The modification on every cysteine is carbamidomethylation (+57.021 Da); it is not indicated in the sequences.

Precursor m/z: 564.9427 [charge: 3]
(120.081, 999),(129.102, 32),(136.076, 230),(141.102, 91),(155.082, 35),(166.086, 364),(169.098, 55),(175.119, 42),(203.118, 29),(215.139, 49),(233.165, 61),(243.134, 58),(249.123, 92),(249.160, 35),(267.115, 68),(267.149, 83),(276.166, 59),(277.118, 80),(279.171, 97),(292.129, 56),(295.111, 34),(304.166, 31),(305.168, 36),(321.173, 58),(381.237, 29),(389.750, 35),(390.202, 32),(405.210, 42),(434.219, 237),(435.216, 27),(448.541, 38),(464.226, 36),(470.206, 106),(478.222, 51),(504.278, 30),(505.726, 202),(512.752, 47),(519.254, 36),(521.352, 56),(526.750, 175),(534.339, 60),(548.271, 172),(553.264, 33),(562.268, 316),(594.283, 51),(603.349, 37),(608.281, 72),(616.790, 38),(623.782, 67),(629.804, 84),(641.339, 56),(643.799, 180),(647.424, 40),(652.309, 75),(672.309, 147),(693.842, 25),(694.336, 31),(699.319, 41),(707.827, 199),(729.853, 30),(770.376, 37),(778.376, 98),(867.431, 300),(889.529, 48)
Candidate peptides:
1) APGFDDRHNLYQLF (0.85)
Modified residues: none; Molecular formula: C78H109N21O22; Theoretical neutral mass: 1691.8056 Da; Matched intensity: 51%; Bond coverage: 6 of 13; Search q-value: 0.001; Protein match: protein-ribulosamine 3-kinase (NEMVEDRAFT_v1g166358, A7S4K9); Termini: one end was not made by the enzyme
Ions assigned:
mz,ion
166.086,y1
279.171,y2
169.098,b2
505.726,b9++
562.268,b10++
643.799,b11++
707.827,b12++
390.202,y3-NH3
553.264,y4-NH3
652.309,y10-NH3++
470.206,b5-H2O
699.319,b12-NH3++
141.102,a2
155.082,int. PG
292.129,int. YQ
519.254,int. NLYQ
120.081,F immonium
136.076,Y immonium

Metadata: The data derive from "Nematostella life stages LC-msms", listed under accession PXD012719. Sample from Nematostella vectensis. The protease used was trypsin. Fragmentation: HCD; instrument: Q Exactive.